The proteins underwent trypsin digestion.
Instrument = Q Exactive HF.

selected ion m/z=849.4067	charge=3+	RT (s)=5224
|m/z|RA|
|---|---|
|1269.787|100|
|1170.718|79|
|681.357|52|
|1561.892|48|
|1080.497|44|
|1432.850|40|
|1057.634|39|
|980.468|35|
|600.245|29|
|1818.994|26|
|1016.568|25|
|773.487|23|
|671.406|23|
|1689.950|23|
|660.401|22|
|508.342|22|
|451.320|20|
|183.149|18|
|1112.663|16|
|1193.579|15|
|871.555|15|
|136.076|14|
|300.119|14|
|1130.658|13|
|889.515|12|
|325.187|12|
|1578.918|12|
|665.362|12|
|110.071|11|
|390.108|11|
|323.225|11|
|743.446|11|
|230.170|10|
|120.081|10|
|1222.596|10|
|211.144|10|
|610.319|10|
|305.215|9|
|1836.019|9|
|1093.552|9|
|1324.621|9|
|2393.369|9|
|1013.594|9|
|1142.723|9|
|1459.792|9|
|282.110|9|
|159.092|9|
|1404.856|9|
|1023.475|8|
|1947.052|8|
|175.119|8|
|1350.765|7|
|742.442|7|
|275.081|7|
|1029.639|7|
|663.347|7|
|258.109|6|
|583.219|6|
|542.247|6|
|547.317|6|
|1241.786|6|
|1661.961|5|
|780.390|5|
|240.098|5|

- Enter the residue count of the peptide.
  Peptide length = 20 residues.

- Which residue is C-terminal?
  Arginine, R.

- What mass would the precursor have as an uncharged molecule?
  By the relation M = (m/z − 1.00728) × 3, M is 2545.198 Da.

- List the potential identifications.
  [TMTpro]-SMSAPSDLEMIGNEDLEFTR [near certain]

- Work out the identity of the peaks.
  681.36 is b4, 1080.50 is y9, 980.47 is b7, 1193.58 is y10, 300.12 is internal PSD, 665.36 is y5, 120.08 is imm(F), 1222.60 is b9, 610.32 is b3, 305.22 is intact tag, 1093.55 is b8, 1324.62 is y11, 282.11 is internal PSD-H2O, 1023.48 is y8, 175.12 is y1, 663.35 is b4-H2O, 542.25 is internal PSDLE, 780.39 is y6
Probably mixed in: [TMTpro]-GQGLLDQISNQASWAYGK[TMTpro], 3+, precursor 848.79. Ions: 451.32 is y1, 508.34 is y2, 547.32 is b3, 660.40 is b4, 671.41 is y3, 742.44 is y4, 773.49 is b5, 1016.57 is b7